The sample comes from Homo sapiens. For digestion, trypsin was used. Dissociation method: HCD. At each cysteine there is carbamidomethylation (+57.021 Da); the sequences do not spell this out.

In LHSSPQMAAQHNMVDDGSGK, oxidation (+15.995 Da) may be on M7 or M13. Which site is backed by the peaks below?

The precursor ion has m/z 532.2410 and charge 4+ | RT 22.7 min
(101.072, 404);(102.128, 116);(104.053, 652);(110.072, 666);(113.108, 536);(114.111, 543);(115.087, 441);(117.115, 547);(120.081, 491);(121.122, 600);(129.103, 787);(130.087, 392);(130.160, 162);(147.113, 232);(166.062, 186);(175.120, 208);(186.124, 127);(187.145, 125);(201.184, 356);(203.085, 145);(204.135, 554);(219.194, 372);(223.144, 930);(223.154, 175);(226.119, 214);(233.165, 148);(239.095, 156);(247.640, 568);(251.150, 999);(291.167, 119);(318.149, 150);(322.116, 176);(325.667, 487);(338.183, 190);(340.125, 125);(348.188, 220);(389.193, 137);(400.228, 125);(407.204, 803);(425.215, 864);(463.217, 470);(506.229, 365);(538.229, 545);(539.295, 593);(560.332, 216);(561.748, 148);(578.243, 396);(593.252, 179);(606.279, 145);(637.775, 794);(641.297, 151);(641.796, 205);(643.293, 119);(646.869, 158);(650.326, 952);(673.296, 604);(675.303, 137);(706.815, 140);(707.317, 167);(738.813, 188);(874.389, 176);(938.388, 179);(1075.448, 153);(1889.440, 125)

The signal assigned to y10^2 at 538.229, y12^2 at 637.775 and y13^2 at 673.296 is compatible with M13 and not with M7. The modification is on M13: LHSSPQMAAQHNM[Oxidation]VDDGSGK.

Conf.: very high
Labelled peaks: b2 251.15, b6 650.33, b4 425.22, b4-18 407.20, y12^2 637.78, y1-18 129.10, imm(H) 110.07, imm(M) 104.05, y13^2 673.30, y2 204.14, y10^2 538.23, b6^2 325.67, y5 463.22, imm(Q) 101.07, y6 578.24, y1-17 130.09, y10-64^2 506.23, y1 147.11, y4 348.19, internal-PQ 226.12, y13-64^2 iso1 641.80, b3 338.18, y14^2 738.81, y11-18^2 593.25, y9 938.39, y9-64 874.39, a2 223.15, y14-64^2 iso1 707.32, y10 1075.45, y13-64^2 641.30, internal-MA 203.09, y14-64^2 706.82, y2-18 186.12, b12-17^2 643.29, y3 291.17